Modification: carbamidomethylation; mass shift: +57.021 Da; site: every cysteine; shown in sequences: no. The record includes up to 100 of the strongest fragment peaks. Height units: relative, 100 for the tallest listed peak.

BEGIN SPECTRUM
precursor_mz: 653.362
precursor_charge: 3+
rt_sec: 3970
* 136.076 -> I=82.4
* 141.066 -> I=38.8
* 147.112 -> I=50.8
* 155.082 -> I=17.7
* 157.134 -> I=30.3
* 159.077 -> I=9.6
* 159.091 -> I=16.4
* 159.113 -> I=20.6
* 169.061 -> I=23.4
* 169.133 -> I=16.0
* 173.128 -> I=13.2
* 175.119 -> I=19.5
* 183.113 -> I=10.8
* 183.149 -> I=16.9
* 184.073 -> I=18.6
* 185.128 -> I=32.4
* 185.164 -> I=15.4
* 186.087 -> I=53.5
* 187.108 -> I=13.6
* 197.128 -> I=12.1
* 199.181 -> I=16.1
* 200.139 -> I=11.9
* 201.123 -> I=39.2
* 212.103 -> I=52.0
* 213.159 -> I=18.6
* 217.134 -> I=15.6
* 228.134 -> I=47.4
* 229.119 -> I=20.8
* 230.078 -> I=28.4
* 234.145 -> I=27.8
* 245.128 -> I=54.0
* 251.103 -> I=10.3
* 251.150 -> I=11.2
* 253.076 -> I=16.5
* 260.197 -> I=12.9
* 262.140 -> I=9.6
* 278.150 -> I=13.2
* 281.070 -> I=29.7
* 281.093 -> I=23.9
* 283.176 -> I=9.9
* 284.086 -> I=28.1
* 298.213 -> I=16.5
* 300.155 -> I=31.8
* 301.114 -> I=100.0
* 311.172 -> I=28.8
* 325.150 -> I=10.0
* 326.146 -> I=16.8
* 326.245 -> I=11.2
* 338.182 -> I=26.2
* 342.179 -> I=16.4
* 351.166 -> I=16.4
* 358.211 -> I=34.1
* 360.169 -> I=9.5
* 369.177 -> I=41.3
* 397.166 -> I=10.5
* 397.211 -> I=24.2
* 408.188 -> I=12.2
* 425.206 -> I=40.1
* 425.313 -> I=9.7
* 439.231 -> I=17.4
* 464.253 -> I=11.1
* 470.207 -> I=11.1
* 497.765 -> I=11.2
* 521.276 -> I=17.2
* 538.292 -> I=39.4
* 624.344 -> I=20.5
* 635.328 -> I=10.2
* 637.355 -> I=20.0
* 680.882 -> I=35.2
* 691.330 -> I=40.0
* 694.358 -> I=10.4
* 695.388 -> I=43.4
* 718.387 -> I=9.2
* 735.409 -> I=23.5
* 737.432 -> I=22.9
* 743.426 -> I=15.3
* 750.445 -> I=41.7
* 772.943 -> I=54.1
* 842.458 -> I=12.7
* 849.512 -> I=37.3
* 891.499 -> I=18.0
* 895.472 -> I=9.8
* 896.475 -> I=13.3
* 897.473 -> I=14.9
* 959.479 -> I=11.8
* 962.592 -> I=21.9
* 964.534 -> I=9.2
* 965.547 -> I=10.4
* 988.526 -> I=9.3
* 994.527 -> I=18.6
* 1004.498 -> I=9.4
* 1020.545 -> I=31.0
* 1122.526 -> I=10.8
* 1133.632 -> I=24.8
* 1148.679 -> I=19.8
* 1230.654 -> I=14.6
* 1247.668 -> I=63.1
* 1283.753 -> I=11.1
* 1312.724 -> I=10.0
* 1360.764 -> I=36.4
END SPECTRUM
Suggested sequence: ANDIALLNLERPLQYSK
ID confidence: 0.99
Also possible: nothing close
Mods: none; Chemical formula: C87H144N24O27; Theoretical neutral mass: 1957.0633 Da; Bond coverage: 13 of 16; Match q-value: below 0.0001; Observed mass: 1957.064 Da; Stretches of unproven order: A1-N2, P12-Q14
Fragment annotation:
| m/z | ion |
|---|---|
| 136.076 | imm(Y) |
| 147.112 | y1 |
| 169.061 | b2-NH3 |
| 186.087 | b2 |
| 234.145 | y2 |
| 284.086 | b3-NH3 |
| 298.213 | int IAL |
| 300.155 | int DIA |
| 301.114 | b3 |
| 311.172 | y5-NH3++ |
| 397.166 | b4-NH3 |
| 397.211 | y3 |
| 624.344 | y10++ |
| 680.882 | y11++ |
| 718.387 | y6-NH3 |
| 735.409 | y6 |
| 737.432 | y12++ |
| 772.943 | y13++ |
| 891.499 | y7 |
| 897.473 | b16-H2O++ |
| 1020.545 | y8 |
| 1133.632 | y9 |
| 1230.654 | y10-NH3 |
| 1247.668 | y10 |
| 1360.764 | y11 |

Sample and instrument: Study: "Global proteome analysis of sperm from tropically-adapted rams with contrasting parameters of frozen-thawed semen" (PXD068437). Organism of origin: Ovis aries. The sample: strain: hair sheep. The enzyme used for digestion was trypsin. The mass spectrometer used for acquisition was Q Exactive Plus.